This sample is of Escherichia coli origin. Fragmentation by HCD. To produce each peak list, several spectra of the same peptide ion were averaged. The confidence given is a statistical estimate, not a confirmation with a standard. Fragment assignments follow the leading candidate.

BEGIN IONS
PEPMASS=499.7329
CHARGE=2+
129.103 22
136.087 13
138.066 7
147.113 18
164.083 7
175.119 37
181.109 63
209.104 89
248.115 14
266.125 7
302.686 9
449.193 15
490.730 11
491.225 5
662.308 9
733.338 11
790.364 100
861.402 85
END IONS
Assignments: 175.12: y1 | 449.19: y4 | 662.31: y6 | 733.34: y7 | 790.36: y8 | 861.40: y9 | 209.10: b2 | 266.13: b3 | 248.12: b3-H2O | 181.11: a2 | 490.73: precursor-H2O++ | 491.23: precursor-NH3++
Putative peptide: HAGANVGC(cam)GR [near certain, 99%]
Monoisotopic mass: 997.4512 Da; Explained intensity: 85%; Bonds covered: 6 of 9; Protein: Large ribosomal subunit protein bL27 (rpmA, P0A7L8); Species: Escherichia coli; Residues whose order the peaks leave open: N5-V6, G7-G9